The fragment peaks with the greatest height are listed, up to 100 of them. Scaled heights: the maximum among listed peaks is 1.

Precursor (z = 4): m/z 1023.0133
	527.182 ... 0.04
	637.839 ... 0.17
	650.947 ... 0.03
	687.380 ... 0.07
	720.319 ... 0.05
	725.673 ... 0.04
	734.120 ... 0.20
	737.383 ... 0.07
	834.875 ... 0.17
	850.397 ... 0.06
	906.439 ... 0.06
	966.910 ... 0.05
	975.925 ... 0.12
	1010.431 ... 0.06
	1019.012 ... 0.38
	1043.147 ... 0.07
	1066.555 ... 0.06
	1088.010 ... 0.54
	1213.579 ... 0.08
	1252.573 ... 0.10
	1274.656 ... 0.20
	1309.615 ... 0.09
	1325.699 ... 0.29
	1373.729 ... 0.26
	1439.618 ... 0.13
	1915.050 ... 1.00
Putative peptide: YLLERITEQAGVVLTLDPKPIEGDWNGAGCHTNYSTK
ID confidence: 60%
Peak identities: 637.84 is b11++, 687.38 is b12++, 725.67 is y20+++, 850.40 is y7, 966.91 is y18-NH3++, 1010.43 is y9, 1088.01 is y20++, 1252.57 is y23++, 1274.66 is b11, 1373.73 is b12, 1915.05 is b17

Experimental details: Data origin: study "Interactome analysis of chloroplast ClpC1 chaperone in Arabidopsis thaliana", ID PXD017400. The sample originates from Arabidopsis thaliana. Recorded for this sample: material: rosette leaf, StrepTactin affinity eluate. Enzymatic digestion was performed using trypsin. Measured on Q Exactive.